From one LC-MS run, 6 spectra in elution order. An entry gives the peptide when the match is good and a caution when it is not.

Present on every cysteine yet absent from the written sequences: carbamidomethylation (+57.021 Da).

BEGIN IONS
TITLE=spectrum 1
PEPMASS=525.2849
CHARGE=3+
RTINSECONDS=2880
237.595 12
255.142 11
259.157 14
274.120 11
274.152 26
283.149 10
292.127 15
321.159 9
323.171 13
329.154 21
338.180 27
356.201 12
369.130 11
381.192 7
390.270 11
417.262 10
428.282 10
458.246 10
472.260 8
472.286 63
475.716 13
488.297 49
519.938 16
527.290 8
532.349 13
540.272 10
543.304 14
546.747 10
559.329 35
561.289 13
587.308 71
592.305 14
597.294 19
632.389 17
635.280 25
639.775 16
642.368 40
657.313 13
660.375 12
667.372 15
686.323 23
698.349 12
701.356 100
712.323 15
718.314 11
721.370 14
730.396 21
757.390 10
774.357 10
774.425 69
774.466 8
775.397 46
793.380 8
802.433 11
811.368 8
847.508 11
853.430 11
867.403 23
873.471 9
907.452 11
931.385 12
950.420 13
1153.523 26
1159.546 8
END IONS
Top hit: RFIAATNVNDTVPR
Conf.: 99%
Matched intensity: 40%
Fragment matches:
255.14 y2-17
417.26 b3
472.29 y4
488.30 b4
559.33 b5
587.31 y5
632.39 a6
642.37 b6-18
660.38 b6
701.36 y6
757.39 b7-17
774.43 b7

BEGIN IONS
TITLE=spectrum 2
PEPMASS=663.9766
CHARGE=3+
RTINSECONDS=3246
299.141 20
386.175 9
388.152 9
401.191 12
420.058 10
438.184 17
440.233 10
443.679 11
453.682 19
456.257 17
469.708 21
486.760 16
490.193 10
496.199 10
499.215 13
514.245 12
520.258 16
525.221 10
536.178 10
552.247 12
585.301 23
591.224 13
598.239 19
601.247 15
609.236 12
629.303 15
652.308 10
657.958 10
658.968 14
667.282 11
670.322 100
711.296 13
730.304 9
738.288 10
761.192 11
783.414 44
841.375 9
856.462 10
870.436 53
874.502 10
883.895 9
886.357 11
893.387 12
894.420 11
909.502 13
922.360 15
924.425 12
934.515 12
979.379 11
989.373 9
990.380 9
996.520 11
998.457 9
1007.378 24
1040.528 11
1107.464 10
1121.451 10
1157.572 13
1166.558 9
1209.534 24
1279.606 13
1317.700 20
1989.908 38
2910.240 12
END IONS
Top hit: STQSHM[Oxidation]FDGISLTEHQR
Conf.: 90%
Matched intensity: 30%
Fragment matches:
440.23 y3
552.25 y4-17
652.31 y5-18
657.96 prec-18^3
670.32 y5
783.41 y6
870.44 y7
886.36 b8-64
989.37 b9-18
990.38 b9-18 13C
1007.38 b9
1040.53 y9

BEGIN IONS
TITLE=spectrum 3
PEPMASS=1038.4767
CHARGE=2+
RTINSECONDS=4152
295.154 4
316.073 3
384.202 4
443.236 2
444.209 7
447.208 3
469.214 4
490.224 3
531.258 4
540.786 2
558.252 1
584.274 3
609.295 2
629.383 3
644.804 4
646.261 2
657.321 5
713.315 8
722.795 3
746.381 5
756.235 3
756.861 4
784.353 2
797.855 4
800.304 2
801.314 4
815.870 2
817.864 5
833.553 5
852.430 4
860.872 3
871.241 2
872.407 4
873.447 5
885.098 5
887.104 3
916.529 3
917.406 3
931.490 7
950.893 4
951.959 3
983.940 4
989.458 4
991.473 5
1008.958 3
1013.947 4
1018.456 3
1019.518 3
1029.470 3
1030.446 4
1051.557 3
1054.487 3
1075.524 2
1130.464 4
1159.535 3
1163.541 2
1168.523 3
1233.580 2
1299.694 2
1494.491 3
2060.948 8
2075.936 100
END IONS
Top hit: DAFLEHAEVFGNYYGTSR
Conf.: 60%
Fragment matches:
558.25 b5-18
713.32 b6
784.35 b7
917.41 y8
1029.47 prec-18^2
1159.54 b10
1163.54 y10
2075.94 prec

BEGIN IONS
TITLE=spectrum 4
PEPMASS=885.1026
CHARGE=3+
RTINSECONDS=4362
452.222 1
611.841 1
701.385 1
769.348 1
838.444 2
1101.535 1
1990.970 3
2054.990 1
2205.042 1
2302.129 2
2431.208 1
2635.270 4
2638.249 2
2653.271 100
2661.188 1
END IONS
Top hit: HSQVFSTAEDNQSAVTIHVLQGER
Conf.: 60%
Fragment matches:
452.22 b4
611.84 y11^2
701.39 y6
769.35 b7-18
838.44 y7
1101.54 y20^2
2054.99 y19
2653.27 prec

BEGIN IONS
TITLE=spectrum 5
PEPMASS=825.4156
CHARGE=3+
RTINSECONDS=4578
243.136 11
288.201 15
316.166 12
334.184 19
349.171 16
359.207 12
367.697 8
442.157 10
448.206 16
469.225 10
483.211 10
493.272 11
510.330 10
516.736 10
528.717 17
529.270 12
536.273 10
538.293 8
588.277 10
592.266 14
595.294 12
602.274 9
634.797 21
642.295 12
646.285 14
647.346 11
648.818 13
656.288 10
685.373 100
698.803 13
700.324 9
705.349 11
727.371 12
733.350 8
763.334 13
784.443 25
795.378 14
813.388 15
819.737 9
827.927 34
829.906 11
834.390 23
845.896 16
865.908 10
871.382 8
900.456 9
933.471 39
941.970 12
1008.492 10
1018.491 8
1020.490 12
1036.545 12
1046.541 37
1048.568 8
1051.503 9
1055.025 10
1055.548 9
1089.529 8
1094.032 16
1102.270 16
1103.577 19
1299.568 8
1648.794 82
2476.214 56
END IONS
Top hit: DLHPELEVIGTNADDAVPHYLR
Conf.: 90%
Matched intensity: 36%
Fragment matches:
288.20 y2
334.18 int(VPH)
469.23 int(PELE)
592.27 b5
685.37 y5
705.35 b6
784.44 y6
819.74 prec-17^3
834.39 b7
845.90 b16^2
933.47 b8
941.97 y17^2
1046.54 b9
1055.03 y19^2
1094.03 b20^2
1103.58 b10

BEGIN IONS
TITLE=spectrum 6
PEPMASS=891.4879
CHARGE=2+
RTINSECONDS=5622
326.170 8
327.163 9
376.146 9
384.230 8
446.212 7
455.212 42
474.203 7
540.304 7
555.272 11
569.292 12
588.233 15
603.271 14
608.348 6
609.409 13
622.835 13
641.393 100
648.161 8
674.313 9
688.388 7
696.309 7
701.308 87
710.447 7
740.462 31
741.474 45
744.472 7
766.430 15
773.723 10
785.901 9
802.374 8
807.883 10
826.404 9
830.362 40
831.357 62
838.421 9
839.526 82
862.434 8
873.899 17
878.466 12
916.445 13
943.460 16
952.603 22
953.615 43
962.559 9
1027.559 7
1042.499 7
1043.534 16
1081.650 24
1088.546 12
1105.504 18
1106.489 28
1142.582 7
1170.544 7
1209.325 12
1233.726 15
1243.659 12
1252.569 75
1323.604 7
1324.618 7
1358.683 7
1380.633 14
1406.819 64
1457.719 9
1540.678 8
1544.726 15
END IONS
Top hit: [Gln->pyro-Glu]-QTYPDLEIVVPLVNAK
Conf.: 90%
Matched intensity: 39%
Fragment matches:
326.17 int(PDL)
376.15 b3
455.21 int(PDLE)
588.23 b5
641.39 y6
701.31 b6
740.46 y7
839.53 y8
952.60 y9
1042.50 b9
1081.65 y10
1406.82 y13

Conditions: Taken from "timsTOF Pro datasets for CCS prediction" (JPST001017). The biological source of the sample is Escherichia coli. The sample: run type: fraction series; extract: tryptic digest, SCX StageTip fractionation; fraction: SCX fraction 1. The proteins underwent trypsin digestion. Acquisition instrument: timsTOF Pro.